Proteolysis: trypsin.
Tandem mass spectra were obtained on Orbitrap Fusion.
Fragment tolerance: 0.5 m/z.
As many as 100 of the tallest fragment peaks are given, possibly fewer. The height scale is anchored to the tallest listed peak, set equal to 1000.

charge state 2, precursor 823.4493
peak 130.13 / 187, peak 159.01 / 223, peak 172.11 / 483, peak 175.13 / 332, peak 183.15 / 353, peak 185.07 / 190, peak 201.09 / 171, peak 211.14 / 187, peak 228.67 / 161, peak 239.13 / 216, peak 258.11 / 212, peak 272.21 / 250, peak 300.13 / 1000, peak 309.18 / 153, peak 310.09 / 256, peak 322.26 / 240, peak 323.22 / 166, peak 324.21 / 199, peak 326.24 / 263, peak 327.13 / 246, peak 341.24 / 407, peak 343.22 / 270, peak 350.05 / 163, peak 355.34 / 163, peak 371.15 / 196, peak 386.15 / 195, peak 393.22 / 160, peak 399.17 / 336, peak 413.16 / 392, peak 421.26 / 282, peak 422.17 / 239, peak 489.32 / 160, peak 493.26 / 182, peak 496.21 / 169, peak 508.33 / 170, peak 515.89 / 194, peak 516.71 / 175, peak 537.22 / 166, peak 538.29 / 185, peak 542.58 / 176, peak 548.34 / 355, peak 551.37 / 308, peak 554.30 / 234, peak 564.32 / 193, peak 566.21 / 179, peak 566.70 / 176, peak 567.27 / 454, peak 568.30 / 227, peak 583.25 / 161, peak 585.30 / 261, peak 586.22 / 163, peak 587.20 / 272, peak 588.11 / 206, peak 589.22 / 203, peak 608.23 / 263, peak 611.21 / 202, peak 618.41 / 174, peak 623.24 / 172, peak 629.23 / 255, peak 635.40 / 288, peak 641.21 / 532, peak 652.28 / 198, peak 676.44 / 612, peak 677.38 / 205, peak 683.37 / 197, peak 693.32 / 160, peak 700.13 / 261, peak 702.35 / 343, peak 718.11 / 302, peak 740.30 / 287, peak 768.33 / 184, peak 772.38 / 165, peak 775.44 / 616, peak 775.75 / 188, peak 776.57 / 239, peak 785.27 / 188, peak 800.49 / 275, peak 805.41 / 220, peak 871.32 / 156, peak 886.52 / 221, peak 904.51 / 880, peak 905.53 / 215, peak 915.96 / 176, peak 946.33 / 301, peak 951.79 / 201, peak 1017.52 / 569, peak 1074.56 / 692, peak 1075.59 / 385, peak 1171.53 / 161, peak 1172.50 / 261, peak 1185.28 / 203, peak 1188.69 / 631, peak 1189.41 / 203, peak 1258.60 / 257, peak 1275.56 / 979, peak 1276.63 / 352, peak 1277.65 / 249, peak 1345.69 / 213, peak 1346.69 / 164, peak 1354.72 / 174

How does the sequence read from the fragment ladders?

The 2+ precursor ion, m/z 823.4493, has neutral mass 1644.884 Da.

y ladder from the C-terminus, baseline water + proton = 19.018:
y1 175.13: +156.11 = R
y2 322.26: +147.13 = F
y3 421.26: +99.00 = V
y? 676.44: +255.18 = a gap consistent with R + V
y? 775.44: +99.00 = V
y? 904.51: +129.07 = E
y? 1017.52: +113.01 = L/I
y? 1074.56: +57.04 = G
y? 1188.69: +114.13 = N
y? 1275.56: +86.87 = S
y? 1346.69: +71.13 = A
From the final y ion to the full peptide (MH+): 299.20 = a gap consistent with L/I + W

b series, reading in from the N-terminus, initial value a proton (1.007):
b? 300.13: +299.12 = a gap consistent with L/I + W
b? 371.15: +71.02 = A
b? 629.23: +258.08 = perhaps E + E
b? 871.32: +242.09 = a gap consistent with E + L/I, or K/Q + N

So far the sequence reads (299.12 Da)ASNGLEV(255.18 Da)VFR, with masses in place of the unread parts. Leu and Ile weigh the same, so both are written L.

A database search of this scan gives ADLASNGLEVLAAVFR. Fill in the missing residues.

299.12: ADL, 299.148 by calculation
255.18: LAA, 255.158 by calculation
Calculated mass 1644.884 Da; observed 1644.884 Da.

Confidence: firm
Labelled peaks: b3 (300.13), y12 (1275.56), y8 (904.51), y10 (1074.56), y11 (1188.69), y7 (775.44), y6 (676.44), y9 (1017.52), y10 isotope (1075.59), y12 isotope (1276.63), y1 (175.13), y3 (421.26), a4 (343.22), b7 (629.23), a3 (272.21), y2 (322.26), b6-H2O (554.30), a2 (159.01), y8-H2O (886.52), y8 isotope (905.53), y6 isotope (677.38), b7-H2O (611.21), b4 (371.15), y13 (1346.69), b9 (871.32)